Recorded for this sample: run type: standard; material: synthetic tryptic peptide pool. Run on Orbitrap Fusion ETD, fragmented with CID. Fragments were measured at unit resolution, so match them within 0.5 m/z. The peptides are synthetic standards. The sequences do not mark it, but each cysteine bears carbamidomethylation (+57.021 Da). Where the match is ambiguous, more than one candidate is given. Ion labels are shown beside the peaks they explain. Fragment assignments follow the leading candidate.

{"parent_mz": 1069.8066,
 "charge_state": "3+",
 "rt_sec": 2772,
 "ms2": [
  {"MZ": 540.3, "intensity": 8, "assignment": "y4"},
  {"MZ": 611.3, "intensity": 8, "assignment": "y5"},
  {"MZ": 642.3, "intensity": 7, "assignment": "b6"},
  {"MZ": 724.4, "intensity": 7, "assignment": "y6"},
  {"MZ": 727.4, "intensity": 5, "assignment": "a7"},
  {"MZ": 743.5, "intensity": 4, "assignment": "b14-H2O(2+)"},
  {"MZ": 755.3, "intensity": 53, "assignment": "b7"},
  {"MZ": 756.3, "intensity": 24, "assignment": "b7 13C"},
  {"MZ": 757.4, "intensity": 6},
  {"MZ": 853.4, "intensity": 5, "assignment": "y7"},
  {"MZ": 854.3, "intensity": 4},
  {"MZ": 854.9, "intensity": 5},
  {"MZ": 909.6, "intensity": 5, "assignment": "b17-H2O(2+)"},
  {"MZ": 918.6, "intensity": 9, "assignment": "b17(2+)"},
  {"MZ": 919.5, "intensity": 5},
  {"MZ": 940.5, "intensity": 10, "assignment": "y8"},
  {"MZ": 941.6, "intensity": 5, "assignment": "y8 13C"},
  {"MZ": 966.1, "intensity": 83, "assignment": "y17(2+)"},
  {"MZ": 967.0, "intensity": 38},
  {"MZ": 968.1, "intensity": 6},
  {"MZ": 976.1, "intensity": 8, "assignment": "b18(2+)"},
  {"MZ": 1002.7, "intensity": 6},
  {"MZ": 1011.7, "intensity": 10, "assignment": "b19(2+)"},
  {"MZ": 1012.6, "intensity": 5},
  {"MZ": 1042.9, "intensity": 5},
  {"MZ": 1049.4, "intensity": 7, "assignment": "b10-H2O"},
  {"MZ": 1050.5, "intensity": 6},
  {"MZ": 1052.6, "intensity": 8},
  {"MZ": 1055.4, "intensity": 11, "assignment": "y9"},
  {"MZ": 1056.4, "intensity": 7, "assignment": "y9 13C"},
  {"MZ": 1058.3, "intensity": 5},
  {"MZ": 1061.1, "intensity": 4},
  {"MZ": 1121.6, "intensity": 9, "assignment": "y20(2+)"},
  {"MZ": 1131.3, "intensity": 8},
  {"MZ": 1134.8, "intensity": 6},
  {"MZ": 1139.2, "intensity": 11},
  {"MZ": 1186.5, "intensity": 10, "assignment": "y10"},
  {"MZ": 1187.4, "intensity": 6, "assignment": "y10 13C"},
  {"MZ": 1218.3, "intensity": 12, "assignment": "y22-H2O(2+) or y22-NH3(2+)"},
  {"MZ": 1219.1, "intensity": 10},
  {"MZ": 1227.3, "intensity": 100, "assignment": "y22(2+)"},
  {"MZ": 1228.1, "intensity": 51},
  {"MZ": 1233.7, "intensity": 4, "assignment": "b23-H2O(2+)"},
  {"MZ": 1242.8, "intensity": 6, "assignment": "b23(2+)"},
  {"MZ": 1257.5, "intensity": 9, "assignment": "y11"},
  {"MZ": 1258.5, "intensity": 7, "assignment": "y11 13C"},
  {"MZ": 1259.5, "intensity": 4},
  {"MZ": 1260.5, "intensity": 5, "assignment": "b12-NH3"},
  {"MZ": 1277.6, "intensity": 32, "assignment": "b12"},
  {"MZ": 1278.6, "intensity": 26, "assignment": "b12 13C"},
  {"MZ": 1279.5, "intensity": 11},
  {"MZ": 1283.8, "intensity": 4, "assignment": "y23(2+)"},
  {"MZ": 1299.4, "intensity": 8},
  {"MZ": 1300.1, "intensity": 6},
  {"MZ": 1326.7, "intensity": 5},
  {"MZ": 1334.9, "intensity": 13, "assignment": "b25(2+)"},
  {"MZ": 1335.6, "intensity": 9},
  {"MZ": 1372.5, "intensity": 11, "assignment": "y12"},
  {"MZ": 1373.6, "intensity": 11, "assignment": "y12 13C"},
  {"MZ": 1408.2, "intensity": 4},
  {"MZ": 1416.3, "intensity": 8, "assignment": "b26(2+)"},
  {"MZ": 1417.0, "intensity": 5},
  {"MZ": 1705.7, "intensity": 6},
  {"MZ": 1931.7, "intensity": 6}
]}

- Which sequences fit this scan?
  1. MHMGGQIPNTPLPEGFQDAMDSELAYDDK (99%)